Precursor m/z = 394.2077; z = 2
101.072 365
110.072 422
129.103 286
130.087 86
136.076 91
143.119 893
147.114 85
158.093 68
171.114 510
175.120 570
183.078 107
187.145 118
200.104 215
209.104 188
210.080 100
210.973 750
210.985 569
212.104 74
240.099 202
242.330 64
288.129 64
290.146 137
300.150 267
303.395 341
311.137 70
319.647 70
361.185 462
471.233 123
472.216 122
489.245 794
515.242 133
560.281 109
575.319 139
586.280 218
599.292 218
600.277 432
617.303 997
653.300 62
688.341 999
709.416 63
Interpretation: VAQQADR [99%]
Molecular formula: C31H54N12O12; Calculated monoisotopic mass: 786.3984 Da; Mass error: +3.1 ppm; Intensity explained: 62%; Residues whose order the peaks leave open: none
Fragment annotation: 175.120 -> y1, 290.146 -> y2, 361.185 -> y3, 489.245 -> y4, 617.303 -> y5, 688.341 -> y6, 171.114 -> b2, 158.093 -> y1-NH3, 471.233 -> y4-H2O, 472.216 -> y4-NH3, 599.292 -> y5-H2O, 600.277 -> y5-NH3, 300.150 -> y5-H2O^2, 143.119 -> a2, 200.104 -> int. AQ, 101.072 -> imm. Q

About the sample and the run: Species of origin: Drosophila melanogaster. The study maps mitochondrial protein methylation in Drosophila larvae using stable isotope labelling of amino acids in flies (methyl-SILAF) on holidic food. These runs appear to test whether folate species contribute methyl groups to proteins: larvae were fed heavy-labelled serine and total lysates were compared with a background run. enzyme=trypsin. Method used for fragmentation: HCD.